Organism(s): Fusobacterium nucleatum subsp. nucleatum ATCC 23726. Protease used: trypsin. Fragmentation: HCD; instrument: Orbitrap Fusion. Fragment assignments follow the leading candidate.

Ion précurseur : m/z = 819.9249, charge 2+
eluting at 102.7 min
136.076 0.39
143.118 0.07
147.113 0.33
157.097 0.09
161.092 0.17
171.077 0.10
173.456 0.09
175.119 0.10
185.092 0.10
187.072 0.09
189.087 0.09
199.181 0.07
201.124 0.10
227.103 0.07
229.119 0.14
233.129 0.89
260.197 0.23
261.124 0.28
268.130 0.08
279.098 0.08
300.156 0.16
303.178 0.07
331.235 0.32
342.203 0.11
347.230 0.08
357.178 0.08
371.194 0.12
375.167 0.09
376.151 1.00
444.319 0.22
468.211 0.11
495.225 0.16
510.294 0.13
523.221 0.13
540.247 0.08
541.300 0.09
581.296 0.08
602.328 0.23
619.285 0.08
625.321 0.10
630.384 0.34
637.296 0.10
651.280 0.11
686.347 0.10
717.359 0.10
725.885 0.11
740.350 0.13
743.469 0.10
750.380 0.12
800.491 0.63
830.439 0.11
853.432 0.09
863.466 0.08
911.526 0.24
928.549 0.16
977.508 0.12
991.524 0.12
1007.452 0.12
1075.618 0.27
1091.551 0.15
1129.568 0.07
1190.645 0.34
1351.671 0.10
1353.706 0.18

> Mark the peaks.
y(1) +K (147.113), y(2) +L (260.197), y(3) +A (331.235), y(4) +I (444.319), y(6) +GE (630.384), y(7) +L (743.469), y(8) +G (800.491), y(9) +Q (928.549), y(10) +F (1075.618), y(11) +D (1190.645), y(12) +Y (1353.706), y(13)++ +P (725.885), b(2) +TS (189.087), y(9)-NH3 (911.526), b(2)-H2O (171.077), b(3)-H2O (268.130), a(2) (161.092), internal-SP-CO (157.097), internal-SP (185.092), internal-GE (187.072), internal-PY-CO (233.129), internal-PY (261.124), internal-YD (279.098), internal-LGE (300.156), internal-GLGE (357.178), internal-GEIA (371.194), internal-PYD (376.151), internal-PYDF (523.221), internal-PYDFQ (651.280), imm Y (136.076)

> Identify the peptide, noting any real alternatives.
- TSPYDFQGLGEIALK 99%

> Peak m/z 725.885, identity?
What appears at m/z 725.885 is y(13)++, namely the last 13 residues (PYDFQGLGEIALK), charge 2+.

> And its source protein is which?
3-deoxy-7-phosphoheptulonate synthase (aroF, D5RB66), residues 131 to 145.